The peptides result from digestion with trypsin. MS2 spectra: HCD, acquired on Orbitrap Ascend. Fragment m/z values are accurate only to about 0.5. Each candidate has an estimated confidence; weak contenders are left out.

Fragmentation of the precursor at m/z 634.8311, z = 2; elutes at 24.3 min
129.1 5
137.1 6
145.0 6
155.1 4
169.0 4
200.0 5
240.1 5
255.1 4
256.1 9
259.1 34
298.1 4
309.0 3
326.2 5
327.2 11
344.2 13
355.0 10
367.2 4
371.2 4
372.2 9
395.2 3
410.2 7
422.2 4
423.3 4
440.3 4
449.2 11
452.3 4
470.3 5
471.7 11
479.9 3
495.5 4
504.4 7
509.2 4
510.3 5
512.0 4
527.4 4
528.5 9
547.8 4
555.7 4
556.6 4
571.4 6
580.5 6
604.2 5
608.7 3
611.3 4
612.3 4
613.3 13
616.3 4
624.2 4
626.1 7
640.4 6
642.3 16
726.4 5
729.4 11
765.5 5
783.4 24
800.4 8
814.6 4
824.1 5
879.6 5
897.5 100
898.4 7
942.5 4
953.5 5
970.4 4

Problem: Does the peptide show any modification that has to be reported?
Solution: Yes. Modification(s): a heavy SILAC label on K13.

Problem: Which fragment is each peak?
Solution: 155.1 y1 +K(+8.01); 256.1 y2 +T; 371.2 y3 +D; 470.3 y4 +V; 571.4 y5 +T; 729.4 y7 +GT; 800.4 y8 +A; 897.5 y9 +P; 449.2 y9++; 145.0 b2 +SG; 259.1 b3 +N; 372.2 b4 +I; 783.4 y8-NH3; 344.2 a4

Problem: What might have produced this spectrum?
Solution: SGNIPAGTTVDTK(+8.01) 99%

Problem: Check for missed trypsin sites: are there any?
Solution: Count: 0.

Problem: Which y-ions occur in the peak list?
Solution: y1, y2, y3, y4, y5, y7, y8 and y9.

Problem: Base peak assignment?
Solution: The ion observed at m/z 897.5 is y9. It represents the last 9 residues (PAGTTVDTK), charge 1+.

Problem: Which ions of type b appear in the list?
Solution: b2, b3 and b4.